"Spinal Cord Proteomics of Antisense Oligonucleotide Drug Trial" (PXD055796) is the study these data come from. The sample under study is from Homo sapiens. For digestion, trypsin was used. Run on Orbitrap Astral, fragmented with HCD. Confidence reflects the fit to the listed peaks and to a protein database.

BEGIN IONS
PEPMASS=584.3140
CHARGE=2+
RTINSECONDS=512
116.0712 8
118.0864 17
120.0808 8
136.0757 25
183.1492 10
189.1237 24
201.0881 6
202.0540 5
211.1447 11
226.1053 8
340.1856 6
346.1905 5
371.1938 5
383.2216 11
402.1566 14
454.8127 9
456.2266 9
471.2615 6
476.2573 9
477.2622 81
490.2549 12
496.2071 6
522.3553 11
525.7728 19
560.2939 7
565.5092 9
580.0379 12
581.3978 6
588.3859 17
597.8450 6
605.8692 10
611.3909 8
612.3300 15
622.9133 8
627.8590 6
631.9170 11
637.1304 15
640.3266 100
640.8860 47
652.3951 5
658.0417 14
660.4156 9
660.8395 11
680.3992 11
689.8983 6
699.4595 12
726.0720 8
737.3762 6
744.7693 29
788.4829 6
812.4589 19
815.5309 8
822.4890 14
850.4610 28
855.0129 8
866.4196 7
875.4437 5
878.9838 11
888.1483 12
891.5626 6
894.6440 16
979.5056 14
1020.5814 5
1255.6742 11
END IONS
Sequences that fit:
1. [TMTpro]-GDYPLEAV [99%]
Modified residues: a TMTpro tag on the N-terminus
Elemental formula: C47[13C]7H83N9[15N]2O17
Calculated mass: 1166.6144 Da
Share of listed intensity explained: 36%
Bond coverage: 6 of 7
Protein match: Pyruvate kinase PKM (PKM, P14618)
Protein positions: 368-375
Cleavage: one end was not made by the enzyme
Fragment annotation:
118.0864  y_1+
136.0757  Y immonium
189.1237  y_2+
340.1856  internal PLE
477.2622  b_2+
612.3300  a_3+
640.3266  b_3+
737.3762  b_4+
850.4610  b_5+
979.5056  b_6+